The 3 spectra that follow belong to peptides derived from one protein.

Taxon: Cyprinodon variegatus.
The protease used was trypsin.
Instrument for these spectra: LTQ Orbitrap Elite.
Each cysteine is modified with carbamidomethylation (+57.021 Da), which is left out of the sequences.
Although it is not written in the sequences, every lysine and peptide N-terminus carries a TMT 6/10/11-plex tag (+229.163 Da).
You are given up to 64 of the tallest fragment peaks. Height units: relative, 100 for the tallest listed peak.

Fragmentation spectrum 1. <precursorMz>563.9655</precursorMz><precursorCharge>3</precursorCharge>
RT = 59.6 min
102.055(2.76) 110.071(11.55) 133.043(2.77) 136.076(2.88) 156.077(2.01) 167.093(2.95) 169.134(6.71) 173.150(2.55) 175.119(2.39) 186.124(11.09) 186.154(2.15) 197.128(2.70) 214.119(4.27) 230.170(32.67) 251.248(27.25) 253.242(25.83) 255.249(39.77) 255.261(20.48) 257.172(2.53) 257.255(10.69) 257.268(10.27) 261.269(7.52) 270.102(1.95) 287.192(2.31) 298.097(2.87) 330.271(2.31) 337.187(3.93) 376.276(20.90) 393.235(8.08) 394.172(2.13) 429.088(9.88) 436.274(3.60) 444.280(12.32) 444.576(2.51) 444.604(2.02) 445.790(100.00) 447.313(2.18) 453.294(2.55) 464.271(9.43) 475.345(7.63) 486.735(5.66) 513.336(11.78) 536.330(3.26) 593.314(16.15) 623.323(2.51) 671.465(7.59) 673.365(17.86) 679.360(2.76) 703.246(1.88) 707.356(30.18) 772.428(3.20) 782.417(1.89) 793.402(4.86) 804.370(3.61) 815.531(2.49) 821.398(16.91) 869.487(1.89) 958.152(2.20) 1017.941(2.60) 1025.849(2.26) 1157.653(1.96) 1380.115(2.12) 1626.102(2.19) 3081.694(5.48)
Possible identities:
#1 YAENNPVCHK - very high, 99%
Labelled peaks:
  376.276 y1
  513.336 y2
  257.172 y2^2
  673.365 y3
  337.187 y3^2
  772.428 y4
  869.487 y5
  393.235 b1
  464.271 b2
  593.314 b3
  707.356 b4
  821.398 b5
  804.370 b5-NH3
  436.274 a2
  679.360 a4
  793.402 a5
  102.055 Imm-E
  110.071 Imm-H
  133.043 Imm-C(cam)
  136.076 Imm-Y
  230.170 intact tag

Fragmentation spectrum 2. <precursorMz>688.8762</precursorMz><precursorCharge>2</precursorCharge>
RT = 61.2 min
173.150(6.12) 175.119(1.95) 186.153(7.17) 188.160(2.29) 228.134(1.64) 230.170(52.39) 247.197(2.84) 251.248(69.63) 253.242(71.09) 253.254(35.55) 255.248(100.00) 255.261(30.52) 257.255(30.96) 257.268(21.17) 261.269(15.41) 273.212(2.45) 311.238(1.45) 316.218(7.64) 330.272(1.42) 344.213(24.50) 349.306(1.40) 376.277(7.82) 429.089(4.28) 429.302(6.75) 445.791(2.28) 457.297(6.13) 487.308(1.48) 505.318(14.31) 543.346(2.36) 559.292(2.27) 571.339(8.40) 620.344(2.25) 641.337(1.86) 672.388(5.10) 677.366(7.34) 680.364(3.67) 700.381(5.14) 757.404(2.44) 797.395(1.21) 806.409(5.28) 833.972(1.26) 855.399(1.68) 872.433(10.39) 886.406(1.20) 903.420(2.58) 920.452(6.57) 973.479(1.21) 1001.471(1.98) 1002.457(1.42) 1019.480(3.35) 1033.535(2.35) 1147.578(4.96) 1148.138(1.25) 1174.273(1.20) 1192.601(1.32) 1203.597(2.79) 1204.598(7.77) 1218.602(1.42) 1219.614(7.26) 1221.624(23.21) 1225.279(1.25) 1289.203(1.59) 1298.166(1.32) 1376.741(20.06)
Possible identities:
#1 NLNEGDEK - very high, 99%
Labelled peaks:
  376.277 y1
  505.318 y2
  620.344 y3
  677.366 y4
  806.409 y5
  920.452 y6
  1033.535 y7
  344.213 b1
  457.297 b2
  571.339 b3
  700.381 b4
  757.404 b5
  872.433 b6
  1001.471 b7
  487.308 y2-H2O
  903.420 y6-NH3
  855.399 b6-NH3
  316.218 a1
  429.302 a2
  543.346 a3
  672.388 a4
  973.479 a7
  680.364 parent-NH3^2
  1376.741 parent
  230.170 intact tag

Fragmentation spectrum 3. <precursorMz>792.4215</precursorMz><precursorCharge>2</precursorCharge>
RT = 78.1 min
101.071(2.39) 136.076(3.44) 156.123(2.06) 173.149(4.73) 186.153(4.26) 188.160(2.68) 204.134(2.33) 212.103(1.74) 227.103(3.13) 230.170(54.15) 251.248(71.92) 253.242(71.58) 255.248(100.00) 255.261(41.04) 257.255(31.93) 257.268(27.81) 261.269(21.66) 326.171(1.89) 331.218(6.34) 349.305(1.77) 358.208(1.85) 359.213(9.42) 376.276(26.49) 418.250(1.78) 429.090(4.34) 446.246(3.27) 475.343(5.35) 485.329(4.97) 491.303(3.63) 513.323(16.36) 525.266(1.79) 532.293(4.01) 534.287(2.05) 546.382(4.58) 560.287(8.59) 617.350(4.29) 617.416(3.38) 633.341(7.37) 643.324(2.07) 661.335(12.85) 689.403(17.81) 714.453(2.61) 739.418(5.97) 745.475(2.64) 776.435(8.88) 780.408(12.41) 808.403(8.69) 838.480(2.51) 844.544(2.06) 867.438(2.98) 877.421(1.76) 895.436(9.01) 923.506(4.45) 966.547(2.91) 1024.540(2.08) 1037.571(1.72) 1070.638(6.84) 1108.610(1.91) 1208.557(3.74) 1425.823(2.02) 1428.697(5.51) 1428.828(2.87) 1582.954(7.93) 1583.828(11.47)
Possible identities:
#1 ESNTFSPTDK - very high, 99%
Labelled peaks:
  376.276 y1
  491.303 y2
  689.403 y4
  776.435 y5
  923.506 y6
  359.213 b1
  446.246 b2
  560.287 b3
  661.335 b4
  808.403 b5
  895.436 b6
  1208.557 b9
  643.324 b4-H2O
  877.421 b6-H2O
  331.218 a1
  418.250 a2
  532.293 a3
  633.341 a4
  780.408 a5
  867.438 a6
  1583.828 parent
  230.170 intact tag

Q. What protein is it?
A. Starch-binding domain-containing protein 1 (A0A3Q2DRS7).

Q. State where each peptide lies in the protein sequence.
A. YAENNPVCHK (83-92), NLNEGDEK (97-104), ESNTFSPTDK (213-222).

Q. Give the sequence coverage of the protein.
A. Out of 335 residues, 28; that is 8%.